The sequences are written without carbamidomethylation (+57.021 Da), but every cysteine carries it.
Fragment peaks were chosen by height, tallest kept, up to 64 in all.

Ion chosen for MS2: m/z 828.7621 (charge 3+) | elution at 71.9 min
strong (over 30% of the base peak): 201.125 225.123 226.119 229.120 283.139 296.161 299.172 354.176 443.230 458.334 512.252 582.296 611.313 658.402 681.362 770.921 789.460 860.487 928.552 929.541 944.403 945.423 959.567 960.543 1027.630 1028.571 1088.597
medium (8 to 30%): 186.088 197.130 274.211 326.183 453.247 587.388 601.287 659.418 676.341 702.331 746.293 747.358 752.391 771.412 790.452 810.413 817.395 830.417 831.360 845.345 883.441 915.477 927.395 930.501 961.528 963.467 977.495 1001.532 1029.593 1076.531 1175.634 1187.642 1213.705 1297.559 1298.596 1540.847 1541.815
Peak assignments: no ion series assigned
Proposed peptide: no peptide assigned
Observed mass: 2483.264 Da

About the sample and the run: This sample is of Homo sapiens origin. Conditions of this sample: material: kidney biopsy, formalin-fixed paraffin-embedded; clinical group: focal segmental glomerulosclerosis (children). Digestion protease: trypsin. Recorded with HCD fragmentation (instrument: Q Exactive HF).